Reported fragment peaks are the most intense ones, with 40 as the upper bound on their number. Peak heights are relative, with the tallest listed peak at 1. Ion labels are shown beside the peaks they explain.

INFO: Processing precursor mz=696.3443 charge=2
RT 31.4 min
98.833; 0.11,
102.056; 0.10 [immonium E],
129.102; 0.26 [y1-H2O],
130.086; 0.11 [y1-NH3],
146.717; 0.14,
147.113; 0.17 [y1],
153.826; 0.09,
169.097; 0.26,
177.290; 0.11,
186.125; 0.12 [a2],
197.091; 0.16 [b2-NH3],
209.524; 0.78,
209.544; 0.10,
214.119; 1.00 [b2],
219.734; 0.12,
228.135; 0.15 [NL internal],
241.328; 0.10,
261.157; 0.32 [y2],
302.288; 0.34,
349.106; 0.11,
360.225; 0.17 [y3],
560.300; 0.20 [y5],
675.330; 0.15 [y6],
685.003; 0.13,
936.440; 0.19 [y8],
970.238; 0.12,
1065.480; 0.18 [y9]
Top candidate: VNLENFDAEVNK
Match confidence: 99%
Theoretical neutral mass: 1390.6729 Da
Mass error: +0.9 ppm
Backbone bonds with an ion: 8 of 11
Observed mass: 1390.674 Da

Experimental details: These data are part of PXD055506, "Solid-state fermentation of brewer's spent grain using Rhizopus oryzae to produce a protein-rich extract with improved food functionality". Species listed for the study: Hordeum vulgare and Rhizopus arrhizus. The sample: treatment: solid-state fermentation with Rhizopus oryzae; material: brewer's spent grain. The enzyme used for digestion was trypsin. Acquisition: HCD on Q Exactive HF.